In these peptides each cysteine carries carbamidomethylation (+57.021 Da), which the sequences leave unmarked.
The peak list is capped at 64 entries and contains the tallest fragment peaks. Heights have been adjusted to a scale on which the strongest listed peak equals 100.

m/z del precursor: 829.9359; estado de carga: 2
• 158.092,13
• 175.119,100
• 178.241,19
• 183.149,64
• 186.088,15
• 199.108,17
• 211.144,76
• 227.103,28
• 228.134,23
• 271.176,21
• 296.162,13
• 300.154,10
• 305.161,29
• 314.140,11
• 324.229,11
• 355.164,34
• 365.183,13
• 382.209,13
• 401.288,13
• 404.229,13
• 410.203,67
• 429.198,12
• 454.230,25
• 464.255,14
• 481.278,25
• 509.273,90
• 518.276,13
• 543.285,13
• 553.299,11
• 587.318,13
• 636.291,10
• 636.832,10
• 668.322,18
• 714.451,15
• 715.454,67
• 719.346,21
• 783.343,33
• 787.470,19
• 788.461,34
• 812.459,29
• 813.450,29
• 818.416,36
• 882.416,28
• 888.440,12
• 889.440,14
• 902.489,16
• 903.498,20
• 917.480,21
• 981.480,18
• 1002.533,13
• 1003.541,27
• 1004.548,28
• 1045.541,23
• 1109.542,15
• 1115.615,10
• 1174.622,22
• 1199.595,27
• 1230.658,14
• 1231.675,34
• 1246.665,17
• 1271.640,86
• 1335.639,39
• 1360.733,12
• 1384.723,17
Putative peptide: LPLPEQVVFQM(ox)GER, probability 99%
PTMs: oxidation on M11
Backbone bonds with an ion: 7 of 13
Assigned peaks: y1-NH3 at 158.092 | y1 at 175.119 | a2 at 183.149 | b2 at 211.144 | b3 at 324.229 | int(PEQ) at 355.164 | int(PEQV) at 454.230 | int(PEQVV) at 553.299 | y11(2+) at 668.322 | y6-CH4SO at 719.346 | y6 at 783.343 | y7-CH4SO at 818.416 | y7 at 882.416 | y8-CH4SO at 917.480 | y8 at 981.480 | y9-CH4SO at 1045.541 | y9 at 1109.542 | y11-CH4SO at 1271.640 | y11 at 1335.639 | y12-CH4SO at 1384.723

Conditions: Organism(s): Moorella thermoacetica ATCC 39073. Proteomics of the Moorella thermoacetica-CdS photosynthetic biohybrid system, aiming to clarify electron transport, CO2 fixation and energy production. Sample details: strain: ATCC 39073. Peptides were produced with trypsin as the protease. Fragmentation by HCD; spectra measured on Orbitrap Fusion Lumos.